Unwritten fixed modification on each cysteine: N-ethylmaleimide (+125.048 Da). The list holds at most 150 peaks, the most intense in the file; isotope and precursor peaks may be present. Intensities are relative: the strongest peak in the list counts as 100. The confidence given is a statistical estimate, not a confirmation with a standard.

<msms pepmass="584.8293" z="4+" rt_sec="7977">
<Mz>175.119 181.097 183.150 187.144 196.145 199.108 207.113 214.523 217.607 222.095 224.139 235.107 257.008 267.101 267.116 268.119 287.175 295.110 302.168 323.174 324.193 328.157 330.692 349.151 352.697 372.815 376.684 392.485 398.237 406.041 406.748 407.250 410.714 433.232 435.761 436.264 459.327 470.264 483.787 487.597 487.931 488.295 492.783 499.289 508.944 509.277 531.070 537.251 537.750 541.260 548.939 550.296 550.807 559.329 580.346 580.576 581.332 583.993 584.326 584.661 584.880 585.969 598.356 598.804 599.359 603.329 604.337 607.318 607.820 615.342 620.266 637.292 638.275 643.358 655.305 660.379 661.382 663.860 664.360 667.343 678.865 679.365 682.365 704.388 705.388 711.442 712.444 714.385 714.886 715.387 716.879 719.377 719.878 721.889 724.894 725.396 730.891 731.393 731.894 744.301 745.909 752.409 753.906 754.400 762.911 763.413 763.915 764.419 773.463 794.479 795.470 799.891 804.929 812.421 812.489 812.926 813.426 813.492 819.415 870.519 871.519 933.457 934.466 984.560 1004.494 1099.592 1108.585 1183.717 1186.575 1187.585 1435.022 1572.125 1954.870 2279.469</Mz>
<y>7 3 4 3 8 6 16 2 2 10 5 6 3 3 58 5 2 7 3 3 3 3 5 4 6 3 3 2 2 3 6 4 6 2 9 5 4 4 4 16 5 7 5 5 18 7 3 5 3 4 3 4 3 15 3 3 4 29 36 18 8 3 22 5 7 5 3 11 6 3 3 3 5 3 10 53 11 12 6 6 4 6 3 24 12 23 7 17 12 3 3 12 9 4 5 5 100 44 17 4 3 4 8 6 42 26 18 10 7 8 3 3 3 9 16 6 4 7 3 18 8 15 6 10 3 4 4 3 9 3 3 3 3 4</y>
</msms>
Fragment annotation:
ion	m/z
y1	175.119
int(TP-18)	181.097
int(TP)	199.108
y6^2	330.692
b7-17^2	398.237
b7^2	406.748
b7^2+i	407.250
y8^2	435.761
y8^2+i	436.264
int(LQEV)	470.264
y4	488.295
y9^2	492.783
b4	499.289
y14^3	508.944
y14^3+i	509.277
int(PTLND)	541.260
y10^2	550.296
y5	559.329
b5-18	580.346
parent-17^4	580.576
b5-17	581.332
b5	598.356
y11-17^2	598.804
b5+i	599.359
y11^2	607.318
y11^2+i	607.820
y6-17	643.358
int(PTLNDN)	655.305
y6	660.379
y6+i	661.382
y12^2	663.860
y12^2+i	664.360
b6	711.442
b6+i	712.444
y13^2	714.385
y13^2+i	714.886
y13^2+2i	715.387
b13-18^2	724.894
b13-18^2+i	725.396
y14-18^2	753.906
y14^2	762.911
y14^2+i	763.413
y14^2+2i	763.915
y14^2+3i	764.419
y7	773.463
b7-18	794.479
y15-17^2	804.929
b7	812.489
b7+i	813.492
y8	870.519
y8+i	871.519
y9	984.560
y10	1099.592
ID: KLQEVLTPTLNDNPITAANKR, probability 99%
Modifications: none
Elemental formula: C101H174N30O33
Calculated mass: 2335.2860 Da
Intensity explained: 44%
Cleavages seen: 15 of 20
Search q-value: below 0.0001
Protein match: Nucleoprotein TPR (Mgtor, A1Z8P9)
Measured neutral mass: 2335.288 Da

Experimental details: In terms of species, the sample is from Drosophila melanogaster. The sample: strain: S2R+; material: cells; genotype: control knockdown (lacZ dsRNA). Digestion enzyme: trypsin. Mass spectrometer Q Exactive Plus, fragmentation HCD.